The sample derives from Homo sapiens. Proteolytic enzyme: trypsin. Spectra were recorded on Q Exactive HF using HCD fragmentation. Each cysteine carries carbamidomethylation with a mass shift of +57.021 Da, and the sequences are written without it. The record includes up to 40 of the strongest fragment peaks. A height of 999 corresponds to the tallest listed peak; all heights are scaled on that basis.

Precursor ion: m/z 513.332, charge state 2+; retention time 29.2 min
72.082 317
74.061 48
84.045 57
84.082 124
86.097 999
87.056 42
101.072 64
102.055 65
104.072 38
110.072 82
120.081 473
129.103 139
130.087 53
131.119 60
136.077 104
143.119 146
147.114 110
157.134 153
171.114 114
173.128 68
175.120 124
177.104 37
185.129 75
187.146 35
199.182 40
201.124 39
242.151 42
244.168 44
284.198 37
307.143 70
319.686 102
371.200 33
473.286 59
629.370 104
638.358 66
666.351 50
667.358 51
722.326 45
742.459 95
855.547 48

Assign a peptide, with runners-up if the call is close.
VAILK(+27.99)ANLR (prob. 0.90)

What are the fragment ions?
immonium V (72.082), immonium L/I (86.097), immonium N (87.056), a2 (143.119), int AI-CO (157.134), b2 (171.114), y1 (175.120), int AI (185.129), b3 (284.198), y4 (473.286), y5 (629.370), y6 (742.459), y7 (855.547)

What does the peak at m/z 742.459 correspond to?
The m/z 742.459 peak is y6, meaning the last 6 residues (LKANLR), charge 1+.

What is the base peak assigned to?
The peak at m/z 86.097 comes from immonium L/I, that is, the immonium ion of leucine or isoleucine.